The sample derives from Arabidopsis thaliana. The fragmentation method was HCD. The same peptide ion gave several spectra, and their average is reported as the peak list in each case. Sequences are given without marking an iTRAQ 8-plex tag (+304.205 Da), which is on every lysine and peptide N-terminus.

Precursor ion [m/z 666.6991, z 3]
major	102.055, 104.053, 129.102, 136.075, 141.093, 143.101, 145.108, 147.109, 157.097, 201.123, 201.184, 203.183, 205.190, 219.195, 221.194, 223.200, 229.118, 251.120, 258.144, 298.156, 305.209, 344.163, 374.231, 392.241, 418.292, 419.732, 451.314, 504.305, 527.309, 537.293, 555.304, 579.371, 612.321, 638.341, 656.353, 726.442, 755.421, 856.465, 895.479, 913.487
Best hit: SYTVTGVEMFQK - firm
Theoretical neutral mass: 1997.0753 Da; Explained intensity: 55%; Protein: Elongation factor Tu, chloroplastic (TUFA, P17745); Residues: 330-341; Taxon: Arabidopsis thaliana; Residues whose order the peaks leave open: V7-M9
Identified fragments:
mz,ion
102.055,imm(E)
104.053,imm(M)
129.102,int GV-28
136.075,imm(Y)
157.097,int GV
201.123,int TV
229.118,int VE
258.144,int VTG
305.209,tag ion
392.241,b1
451.314,y1
527.309,a2
537.293,b2-18
555.304,b2
579.371,y2
638.341,b3-18
656.353,b3
726.442,y3
755.421,b4
856.465,b5
895.479,b6-18
913.487,b6